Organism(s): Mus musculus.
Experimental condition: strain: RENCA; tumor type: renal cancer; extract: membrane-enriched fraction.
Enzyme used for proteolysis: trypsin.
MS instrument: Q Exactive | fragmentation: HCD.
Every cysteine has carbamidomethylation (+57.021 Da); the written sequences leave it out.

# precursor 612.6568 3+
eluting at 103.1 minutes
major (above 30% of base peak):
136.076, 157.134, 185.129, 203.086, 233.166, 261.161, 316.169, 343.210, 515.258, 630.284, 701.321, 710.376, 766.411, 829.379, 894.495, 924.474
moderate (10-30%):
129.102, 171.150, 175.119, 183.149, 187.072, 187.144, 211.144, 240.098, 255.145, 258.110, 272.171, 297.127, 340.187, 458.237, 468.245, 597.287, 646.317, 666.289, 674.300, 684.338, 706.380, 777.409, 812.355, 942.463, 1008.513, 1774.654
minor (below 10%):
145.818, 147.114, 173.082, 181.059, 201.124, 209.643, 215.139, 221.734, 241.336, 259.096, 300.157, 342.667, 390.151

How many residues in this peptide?
Residues: 17.

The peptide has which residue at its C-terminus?
R (arginine).

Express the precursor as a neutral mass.
1834.949 Da, calculated as (m/z − 1.00728) × 3.

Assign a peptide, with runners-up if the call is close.
ALLPLEQELQADGDAPR, probability 0.99

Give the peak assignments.
a2 at 157.13, y1 at 175.12, internal LP-CO at 183.15, b2 at 185.13, internal AD at 187.07, internal LP at 211.14, internal EQ-H2O at 240.10, y2-NH3 at 255.15, internal EQ at 258.11, y2 at 272.17, internal PLE at 340.19, y3 at 343.21, y4 at 458.24, internal PLEQ at 468.25, y5 at 515.26, internal PLEQE at 597.29, y6 at 630.28, y7 at 701.32, internal PLEQEL at 710.38, y8-NH3 at 812.36, y8 at 829.38, b8 at 894.50, y9 at 942.46

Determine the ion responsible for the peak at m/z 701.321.
m/z 701.321 represents y7, namely the last 7 residues (ADGDAPR), charge 1+.

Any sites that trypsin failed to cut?
No, none.

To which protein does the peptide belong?
Peroxisome biogenesis factor 10 (Pex10, B1AUE5), residues 107 to 123.